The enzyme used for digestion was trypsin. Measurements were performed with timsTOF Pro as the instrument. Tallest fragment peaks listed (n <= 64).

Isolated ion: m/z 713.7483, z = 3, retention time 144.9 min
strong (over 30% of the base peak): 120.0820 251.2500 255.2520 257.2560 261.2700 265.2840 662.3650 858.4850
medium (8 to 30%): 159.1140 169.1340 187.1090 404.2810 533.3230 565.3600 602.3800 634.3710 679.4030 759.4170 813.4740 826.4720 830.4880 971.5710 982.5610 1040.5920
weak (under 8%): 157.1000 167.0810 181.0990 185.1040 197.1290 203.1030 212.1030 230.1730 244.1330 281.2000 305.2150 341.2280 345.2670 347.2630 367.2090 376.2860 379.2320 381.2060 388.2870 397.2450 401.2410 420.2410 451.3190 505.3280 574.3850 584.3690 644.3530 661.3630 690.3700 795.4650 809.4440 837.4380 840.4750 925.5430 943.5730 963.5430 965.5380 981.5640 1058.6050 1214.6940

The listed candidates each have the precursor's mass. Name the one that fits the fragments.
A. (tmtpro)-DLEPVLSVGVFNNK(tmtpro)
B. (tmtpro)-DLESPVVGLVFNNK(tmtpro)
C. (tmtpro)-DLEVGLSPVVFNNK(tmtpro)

Option: A; peptide: (tmtpro)-DLEPVLSVGVFNNK(tmtpro). Matched b and y ions by option: 14 for A, 9 for B and 9 for C.

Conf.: firm
Assignments: 451.32 is y1, 565.36 is y2, 679.40 is y3, 826.47 is y4, 925.54 is y5, 982.56 is y6, 420.24 is b1, 533.32 is b2, 662.37 is b3, 759.42 is b4, 858.49 is b5, 971.57 is b6, 1058.61 is b7, 1214.69 is b9, 809.44 is y4-NH3, 965.54 is y6-NH3, 644.35 is b3-H2O, 840.48 is b5-H2O, 1040.59 is b7-H2O, 505.33 is a2, 634.37 is a3, 830.49 is a5, 943.57 is a6, 159.11 is int SV-CO, 169.13 is int PV-CO, 187.11 is int SV, 197.13 is int PV, 397.25 is int PVLS, 120.08 is immonium F, 305.22 is intact tag